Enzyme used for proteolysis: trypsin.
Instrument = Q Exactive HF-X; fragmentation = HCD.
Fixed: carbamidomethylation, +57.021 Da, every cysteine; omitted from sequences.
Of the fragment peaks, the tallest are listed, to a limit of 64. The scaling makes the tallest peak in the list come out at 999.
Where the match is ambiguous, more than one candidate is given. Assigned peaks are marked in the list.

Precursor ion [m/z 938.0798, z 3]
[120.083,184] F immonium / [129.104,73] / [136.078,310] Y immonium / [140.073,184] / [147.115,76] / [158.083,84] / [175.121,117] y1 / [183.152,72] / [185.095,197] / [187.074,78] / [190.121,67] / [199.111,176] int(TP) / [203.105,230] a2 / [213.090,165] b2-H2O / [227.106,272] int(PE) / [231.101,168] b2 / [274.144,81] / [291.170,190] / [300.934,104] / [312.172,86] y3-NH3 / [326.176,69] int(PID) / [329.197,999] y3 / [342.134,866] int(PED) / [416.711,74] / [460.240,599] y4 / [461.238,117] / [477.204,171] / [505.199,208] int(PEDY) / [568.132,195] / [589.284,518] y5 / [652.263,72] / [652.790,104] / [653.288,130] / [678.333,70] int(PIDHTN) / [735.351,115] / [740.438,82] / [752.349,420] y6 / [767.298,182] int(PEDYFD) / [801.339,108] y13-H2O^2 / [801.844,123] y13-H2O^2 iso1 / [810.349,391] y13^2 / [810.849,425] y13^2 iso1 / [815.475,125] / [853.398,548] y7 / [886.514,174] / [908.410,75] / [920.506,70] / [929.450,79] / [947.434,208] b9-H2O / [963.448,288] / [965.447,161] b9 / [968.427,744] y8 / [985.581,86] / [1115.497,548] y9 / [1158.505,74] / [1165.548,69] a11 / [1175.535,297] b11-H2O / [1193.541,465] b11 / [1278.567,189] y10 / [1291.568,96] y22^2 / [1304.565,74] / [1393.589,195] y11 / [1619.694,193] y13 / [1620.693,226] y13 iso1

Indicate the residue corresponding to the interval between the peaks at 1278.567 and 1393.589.
The step is 115.022; aspartate (D) has residue mass 115.027 and matches it.

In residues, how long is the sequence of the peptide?
Number of residues: 24.

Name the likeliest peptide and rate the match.
1) ETPIDHTNGPMPEDYFDTYEMPGR - 99%

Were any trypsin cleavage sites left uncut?
It has none.

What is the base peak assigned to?
Ion y3 is the peak at m/z 329.197: the last 3 residues (PGR), charge 1+.

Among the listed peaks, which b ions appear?
b2, b9 and b11.